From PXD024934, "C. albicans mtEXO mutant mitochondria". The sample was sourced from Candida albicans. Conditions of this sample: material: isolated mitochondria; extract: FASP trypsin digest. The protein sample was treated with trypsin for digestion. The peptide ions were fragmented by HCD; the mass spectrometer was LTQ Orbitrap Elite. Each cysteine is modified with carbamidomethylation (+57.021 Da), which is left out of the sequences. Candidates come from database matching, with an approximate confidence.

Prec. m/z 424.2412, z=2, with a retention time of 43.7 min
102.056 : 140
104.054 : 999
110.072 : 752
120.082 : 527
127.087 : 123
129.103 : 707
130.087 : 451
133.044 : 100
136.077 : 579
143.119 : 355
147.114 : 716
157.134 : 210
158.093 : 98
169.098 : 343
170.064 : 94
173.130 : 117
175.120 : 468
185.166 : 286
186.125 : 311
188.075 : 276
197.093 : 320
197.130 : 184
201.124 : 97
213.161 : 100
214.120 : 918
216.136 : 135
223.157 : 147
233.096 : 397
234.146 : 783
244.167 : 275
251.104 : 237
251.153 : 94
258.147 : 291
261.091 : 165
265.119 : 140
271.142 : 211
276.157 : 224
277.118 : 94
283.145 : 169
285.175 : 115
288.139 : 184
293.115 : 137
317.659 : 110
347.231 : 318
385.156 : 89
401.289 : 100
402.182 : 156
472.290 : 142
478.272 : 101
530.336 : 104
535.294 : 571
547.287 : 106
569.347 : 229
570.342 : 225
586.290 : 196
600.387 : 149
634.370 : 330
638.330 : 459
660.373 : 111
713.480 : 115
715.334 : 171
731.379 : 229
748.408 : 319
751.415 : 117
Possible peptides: {"VNVGMISK": "secure"}
Modifications: none
Elemental formula: C36H66N10O11S
Monoisotopic mass: 846.4633 Da
Error: +5.3 ppm
Explained intensity: 42%
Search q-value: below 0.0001
Protein match: Protein disulfide isomerase (CAALFM_C504340WA, A0A1D8PNX4)
Position in protein: 202-209
Organism: Candida albicans
Observed mass: 846.468 Da
Residues whose order the peaks leave open: none
Ion assignments:
147.114,y1
234.146,y2
347.231,y3
478.272,y4
535.294,y5
748.408,y7
214.120,b2
129.103,y1-H2O
130.087,y1-NH3
216.136,y2-H2O
731.379,y7-NH3
197.093,b2-NH3
186.125,a2
271.142,internal-NVG
288.139,internal-VGM
402.182,internal-NVGM
104.054,imm(M)